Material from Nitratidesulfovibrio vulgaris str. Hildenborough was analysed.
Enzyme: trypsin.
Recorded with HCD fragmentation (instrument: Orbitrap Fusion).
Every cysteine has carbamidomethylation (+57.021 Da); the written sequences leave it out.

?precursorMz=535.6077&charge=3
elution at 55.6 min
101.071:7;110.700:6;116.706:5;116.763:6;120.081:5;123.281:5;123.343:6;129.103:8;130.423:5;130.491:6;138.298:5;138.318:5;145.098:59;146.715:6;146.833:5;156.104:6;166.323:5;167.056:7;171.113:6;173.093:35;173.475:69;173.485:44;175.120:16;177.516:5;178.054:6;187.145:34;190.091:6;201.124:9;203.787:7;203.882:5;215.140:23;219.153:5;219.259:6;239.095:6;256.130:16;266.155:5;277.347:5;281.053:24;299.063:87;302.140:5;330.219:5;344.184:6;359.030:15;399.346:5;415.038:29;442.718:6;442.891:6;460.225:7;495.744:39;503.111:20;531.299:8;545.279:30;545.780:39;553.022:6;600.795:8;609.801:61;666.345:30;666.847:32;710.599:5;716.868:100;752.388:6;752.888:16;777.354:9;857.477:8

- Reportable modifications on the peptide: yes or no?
  None to report.

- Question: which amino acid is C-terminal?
  R, that is, arginine.

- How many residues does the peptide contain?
  15 amino acid residues.

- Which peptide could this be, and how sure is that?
  - TATLEVAAMADEARR | 0.99

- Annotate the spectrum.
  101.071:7 none;110.700:6 none;116.706:5 none;116.763:6 none;120.081:5 none;123.281:5 none;123.343:6 none;129.103:8 none;130.423:5 none;130.491:6 none;138.298:5 none;138.318:5 none;145.098:59 a2+;146.715:6 none;146.833:5 none;156.104:6 none;166.323:5 none;167.056:7 none;171.113:6 none;173.093:35 b2+;173.475:69 none;173.485:44 none;175.120:16 y1+;177.516:5 none;178.054:6 none;187.145:34 none;190.091:6 none;201.124:9 none;203.787:7 none;203.882:5 none;215.140:23 none;219.153:5 none;219.259:6 none;239.095:6 none;256.130:16 b3-H2O+;266.155:5 y4++;277.347:5 none;281.053:24 none;299.063:87 none;302.140:5 none;330.219:5 none;344.184:6 internal TLE;359.030:15 none;399.346:5 none;415.038:29 none;442.718:6 none;442.891:6 none;460.225:7 y8++;495.744:39 y9++;503.111:20 none;531.299:8 y4+;545.279:30 y10++;545.780:39 y10++ 13C;553.022:6 none;600.795:8 y11-H2O++;609.801:61 y11++;666.345:30 y12++;666.847:32 y12++ 13C;710.599:5 none;716.868:100 y13++;752.388:6 y14++;752.888:16 none;777.354:9 none;857.477:8 none

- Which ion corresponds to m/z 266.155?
  m/z: 266.155 | Ion: y4++ | Description: the last 4 residues (EARR), charge 2+